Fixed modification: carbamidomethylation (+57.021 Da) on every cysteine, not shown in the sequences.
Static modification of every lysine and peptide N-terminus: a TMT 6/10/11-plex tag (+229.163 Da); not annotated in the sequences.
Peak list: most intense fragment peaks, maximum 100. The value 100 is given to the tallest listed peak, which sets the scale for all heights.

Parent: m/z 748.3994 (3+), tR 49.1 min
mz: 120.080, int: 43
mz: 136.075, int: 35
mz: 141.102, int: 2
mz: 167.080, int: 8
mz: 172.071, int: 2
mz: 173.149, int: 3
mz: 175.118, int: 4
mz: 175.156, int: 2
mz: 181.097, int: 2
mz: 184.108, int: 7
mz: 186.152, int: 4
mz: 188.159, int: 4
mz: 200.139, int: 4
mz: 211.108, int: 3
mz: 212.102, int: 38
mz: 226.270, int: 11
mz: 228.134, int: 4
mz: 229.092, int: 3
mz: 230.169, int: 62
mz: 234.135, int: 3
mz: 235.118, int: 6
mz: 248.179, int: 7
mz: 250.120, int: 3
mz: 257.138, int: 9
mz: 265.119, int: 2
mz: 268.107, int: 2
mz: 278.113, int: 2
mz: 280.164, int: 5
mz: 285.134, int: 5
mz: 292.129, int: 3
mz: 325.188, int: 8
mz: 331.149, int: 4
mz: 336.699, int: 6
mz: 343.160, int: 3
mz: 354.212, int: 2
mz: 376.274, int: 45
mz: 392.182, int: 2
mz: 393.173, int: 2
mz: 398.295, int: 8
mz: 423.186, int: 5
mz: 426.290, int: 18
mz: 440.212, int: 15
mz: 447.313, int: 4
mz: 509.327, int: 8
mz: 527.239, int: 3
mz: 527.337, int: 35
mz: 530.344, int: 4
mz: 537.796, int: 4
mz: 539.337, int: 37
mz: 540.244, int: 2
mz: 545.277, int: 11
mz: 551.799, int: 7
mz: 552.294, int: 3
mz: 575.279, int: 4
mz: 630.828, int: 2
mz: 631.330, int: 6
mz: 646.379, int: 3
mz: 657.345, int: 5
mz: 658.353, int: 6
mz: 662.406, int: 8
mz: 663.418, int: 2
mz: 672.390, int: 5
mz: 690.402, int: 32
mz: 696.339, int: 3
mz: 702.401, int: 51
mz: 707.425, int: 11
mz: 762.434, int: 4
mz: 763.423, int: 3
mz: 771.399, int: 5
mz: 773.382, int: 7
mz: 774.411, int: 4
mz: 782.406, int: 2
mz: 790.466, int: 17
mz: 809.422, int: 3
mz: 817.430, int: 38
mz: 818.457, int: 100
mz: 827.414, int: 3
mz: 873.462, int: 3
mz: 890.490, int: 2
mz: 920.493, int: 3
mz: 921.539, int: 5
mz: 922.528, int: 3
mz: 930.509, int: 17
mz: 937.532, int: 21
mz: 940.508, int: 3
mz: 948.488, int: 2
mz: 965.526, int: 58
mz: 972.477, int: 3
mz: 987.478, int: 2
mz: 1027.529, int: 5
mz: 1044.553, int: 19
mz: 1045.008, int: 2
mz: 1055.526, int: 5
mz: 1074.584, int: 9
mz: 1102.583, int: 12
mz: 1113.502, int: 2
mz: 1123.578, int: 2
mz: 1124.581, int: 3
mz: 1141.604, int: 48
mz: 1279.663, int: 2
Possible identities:
1. PVTYQFHPNLDYYK | 0.99
PTMs: only the fixed ones
Formula: C102[13C]8H157N21[15N]2O27
Share of listed intensity explained: 80%
Bond coverage: 12 of 13
Protein match: TBC1 domain family member 5 (TBC1D5, Q92609)
Residues: 420-433
Organism: Homo sapiens
Order not fixed by the main ion series: P1-V2
Peaks accounted for: 120.080: imm. F, 136.075: imm. Y, 184.108: internal-PN-CO, 200.139: internal-NL-CO, 212.102: internal-PN, 228.134: internal-NL, 230.169: cleaved tag, 235.118: internal-HP, 257.138: internal-FH-CO, 265.119: internal-TY, 285.134: internal-FH, 292.129: internal-YQ, 325.188: internal-PNL, 343.160: internal-NLD, 376.274: y1, 392.182: internal-LDY, 393.173: internal-TYQ, 398.295: a2, 426.290: b2, 440.212: internal-PNLD, 509.327: b3-H2O, 527.337: b3, 539.337: y2, 540.244: internal-TYQF, 551.799: b7^2+, 630.828: y8-H2O^2+, 657.345: b9^2+, 662.406: a4, 672.390: b4-H2O, 690.402: b4, 702.401: y3, 771.399: b11^2+, 790.466: a5, 817.430: y4, 818.457: b5, 930.509: y5, 937.532: a6, 965.526: b6, 1027.529: y6-NH3, 1044.553: y6, 1074.584: a7, 1102.583: b7, 1124.581: y7-NH3, 1141.604: y7

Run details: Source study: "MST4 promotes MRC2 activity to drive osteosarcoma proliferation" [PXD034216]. Species of origin: Homo sapiens. Conditions of this sample: strain: SaOS-2; material: osteosarcoma cells; tmt mix: MST4 overexpression and empty vector control, three replicates each. Protein cleavage by trypsin. Fragmentation by HCD; spectra measured on Orbitrap Fusion.